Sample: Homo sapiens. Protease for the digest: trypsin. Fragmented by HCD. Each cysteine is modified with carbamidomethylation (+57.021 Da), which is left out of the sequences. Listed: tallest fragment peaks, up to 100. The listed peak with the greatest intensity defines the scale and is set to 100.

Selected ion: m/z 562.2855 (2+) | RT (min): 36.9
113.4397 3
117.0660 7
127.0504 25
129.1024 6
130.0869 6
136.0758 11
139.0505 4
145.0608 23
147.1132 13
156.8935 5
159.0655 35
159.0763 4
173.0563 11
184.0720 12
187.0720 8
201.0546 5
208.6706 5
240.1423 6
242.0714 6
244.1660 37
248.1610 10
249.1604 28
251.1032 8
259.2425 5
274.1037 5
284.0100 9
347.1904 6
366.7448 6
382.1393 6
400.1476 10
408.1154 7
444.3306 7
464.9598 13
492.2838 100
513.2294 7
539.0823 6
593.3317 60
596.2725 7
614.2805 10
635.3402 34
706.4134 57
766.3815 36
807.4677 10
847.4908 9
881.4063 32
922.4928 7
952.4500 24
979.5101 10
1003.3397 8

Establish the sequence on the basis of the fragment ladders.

For the precursor at m/z 562.2855 in charge state 2+, the neutral mass is 1122.556 Da.

y series, reading in from the C-terminus, initial value water plus a proton (19.018):
y1 147.1132: +128.0954 = K
y2 248.1610: +101.0478 = T
y4 492.2838: +244.1228 = a gap, perhaps F + P, or L/I + M
y5 593.3317: +101.0479 = T
y6 706.4134: +113.0817 = L/I
y7 807.4677: +101.0543 = T
y8 922.4928: +115.0251 = possibly D
y9 979.5101: +57.0173 = G
Between the last y ion and the whole peptide (MH+): 144.05 = a gap, perhaps G + S

Combined: (144.05 Da)G(115.0251 Da)TLT(244.1228 Da)TK. These steps give only the mass of each gap. L = Leu or Ile.

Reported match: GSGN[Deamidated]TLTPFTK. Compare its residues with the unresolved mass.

144.05 = GS (calculated 144.053)
115.0251 = N[Deamidated] (calculated 115.027)
244.1228 = PF (calculated 244.121)
The whole peptide comes to 1122.556 Da, against 1122.556 measured.

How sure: 99%
Interpreted peaks:
y1 147.1132
y2 248.1610
y4 492.2838
y5 593.3317
y6 706.4134
y7 807.4677
y8 922.4928
y9 979.5101
b2 145.0608
y1-H2O 129.1024
y1-NH3 130.0869
b2-H2O 127.0504
b3-H2O 184.0720
b5-H2O 400.1476
b6-H2O 513.2294
b7-H2O 614.2805
a2 117.0660
GN[Deamidated] internal 173.0563
GN[Deamidated]T internal 274.1037